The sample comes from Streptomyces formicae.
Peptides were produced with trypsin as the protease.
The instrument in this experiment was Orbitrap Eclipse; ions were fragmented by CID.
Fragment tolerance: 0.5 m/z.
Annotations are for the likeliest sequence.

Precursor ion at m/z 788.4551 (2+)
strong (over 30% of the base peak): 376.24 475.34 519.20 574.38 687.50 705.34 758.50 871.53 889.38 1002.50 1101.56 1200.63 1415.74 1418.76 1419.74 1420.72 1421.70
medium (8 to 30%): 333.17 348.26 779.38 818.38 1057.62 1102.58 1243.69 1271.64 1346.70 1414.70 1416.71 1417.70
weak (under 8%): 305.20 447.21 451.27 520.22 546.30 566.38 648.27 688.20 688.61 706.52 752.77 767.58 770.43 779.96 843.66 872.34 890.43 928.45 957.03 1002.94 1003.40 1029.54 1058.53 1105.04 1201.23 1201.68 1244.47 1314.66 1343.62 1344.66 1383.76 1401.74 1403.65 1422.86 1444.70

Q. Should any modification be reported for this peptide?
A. Yes: a TMTpro tag on the N-terminus.

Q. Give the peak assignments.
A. 333.17: y3, 348.26: a1, 376.24: b1, 447.21: a2, 475.34: b2, 519.20: y5, 520.22: y5 M+1, 546.30: a3, 574.38: b3, 648.27: y6, 687.50: b4, 688.20: y7-NH3, 705.34: y7, 706.52: y7 M+1, 758.50: b5, 779.38: p-H2O^2, 818.38: y8, 843.66: a6, 871.53: b6, 889.38: y9, 890.43: y9 M+1, 928.45: b7, 1002.50: y10, 1057.62: b8, 1058.53: b8 M+1, 1101.56: y11, 1102.58: y11 M+1, 1200.63: y12, 1243.69: b10, 1314.66: b11, 1383.76: b12-H2O, 1401.74: b12

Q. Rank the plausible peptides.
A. [+304.2071]-AVVLAIGEGEASR
Probability correct: 99%

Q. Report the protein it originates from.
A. Putative oxidoreductase (Putative secreted protein) (KY5_7082, A0A291QJV4), residues 117 to 129.